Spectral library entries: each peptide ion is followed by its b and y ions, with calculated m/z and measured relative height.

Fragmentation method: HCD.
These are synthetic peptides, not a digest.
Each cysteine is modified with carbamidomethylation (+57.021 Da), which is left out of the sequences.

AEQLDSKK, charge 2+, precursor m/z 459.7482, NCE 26
{147.113, 17} = y1,{201.087, 59} = b2
{275.208, 3} = y2,{329.146, 26} = b3
{359.708, 30} = y6^2,{362.240, 20} = y3
{424.230, 27} = y7^2,{442.230, 15} = b4
{477.267, 35} = y4,{557.257, 3} = b5
{590.351, 62} = y5,{644.289, 1} = b6
{718.409, 100} = y6,{772.384, 1} = b7
{847.452, 9} = y7

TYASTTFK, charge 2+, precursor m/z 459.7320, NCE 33
{147.113, 8} = y1,{265.118, 16} = b2
{294.181, 24} = y2,{336.155, 2} = b3
{395.229, 15} = y3,{409.208, 2} = y7^2
{496.277, 9} = y4,{583.309, 27} = y5
{654.346, 100} = y6,{817.409, 13} = y7

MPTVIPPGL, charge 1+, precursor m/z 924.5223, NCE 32
{229.101, 2} = b2,{286.176, 17} = y3
{330.148, 7} = b3,{383.229, 100} = y4
{429.217, 18} = b4,{496.313, 2} = y5
{542.301, 9} = b5,{639.353, 1} = b6

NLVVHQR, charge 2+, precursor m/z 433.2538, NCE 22
{175.119, 2} = y1,{228.134, 51} = b2
{270.156, 4} = y4^2,{303.178, 9} = y2
{319.690, 35} = y5^2,{327.203, 40} = b3
{376.232, 16} = y6^2,{426.271, 5} = b4
{440.236, 35} = y3,{539.305, 86} = y4
{563.330, 2} = b5,{638.373, 100} = y5
{691.389, 1} = b6